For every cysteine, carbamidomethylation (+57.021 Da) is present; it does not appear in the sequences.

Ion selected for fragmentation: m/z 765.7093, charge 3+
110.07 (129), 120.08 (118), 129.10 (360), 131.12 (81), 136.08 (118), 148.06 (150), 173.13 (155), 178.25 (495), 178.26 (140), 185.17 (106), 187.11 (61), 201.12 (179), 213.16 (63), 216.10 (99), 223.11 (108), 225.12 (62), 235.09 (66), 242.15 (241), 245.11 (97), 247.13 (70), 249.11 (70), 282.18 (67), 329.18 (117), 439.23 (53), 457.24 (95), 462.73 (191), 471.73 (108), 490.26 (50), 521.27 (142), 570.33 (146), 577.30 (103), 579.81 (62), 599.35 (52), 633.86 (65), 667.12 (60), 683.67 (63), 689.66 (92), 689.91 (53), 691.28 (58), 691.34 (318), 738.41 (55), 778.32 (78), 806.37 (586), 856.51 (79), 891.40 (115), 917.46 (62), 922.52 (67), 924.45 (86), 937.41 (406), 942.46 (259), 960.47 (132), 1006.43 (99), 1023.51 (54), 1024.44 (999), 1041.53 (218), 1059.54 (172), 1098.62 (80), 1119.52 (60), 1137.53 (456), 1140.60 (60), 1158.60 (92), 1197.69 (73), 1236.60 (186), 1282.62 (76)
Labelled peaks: y2 = 247.13 | y4 = 490.26 | y5 = 577.30 | y6 = 691.34 | y7 = 806.37 | y8 = 937.41 | y9 = 1024.44 | y10 = 1137.53 | y11 = 1236.60 | b2 = 242.15 | b3 = 329.18 | b4 = 457.24 | b5 = 570.33 | b9 = 960.47 | b10 = 1059.54 | b11 = 1158.60 | y9-18 = 1006.43 | y10-18 = 1119.52 | b2-17 = 225.12 | b4-18 = 439.23 | b9-18 = 942.46 | b10-18 = 1041.53 | b11-18 = 1140.60 | int. IS-28 = 173.13 | int. VL-28 = 185.17 | int. SV = 187.11 | int. IS = 201.12 | int. VL = 213.16 | int. QS = 216.10
Best candidate: LQSQISDTSVVLSMDNSRSLD (prob. 0.99)
Modifications: none
Theoretical neutral mass: 2294.1060 Da
Precursor error: +0.0 ppm
Bonds covered: 14 of 20
Precursor neutral mass: 2294.106 Da
Peptide ends: one end was not made by the enzyme
Order taken from the database: L1-Q2, S6-S9, R18-S19, L20-D21

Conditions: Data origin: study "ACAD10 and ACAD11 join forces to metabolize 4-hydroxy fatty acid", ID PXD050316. The sample comes from Homo sapiens. Recorded for this sample: material: cell lysate affinity pull-down; extract: anti-HA pull-down. Proteins were subjected to digestion with Glu-C. Instrument: Orbitrap Fusion Lumos; fragmentation: HCD.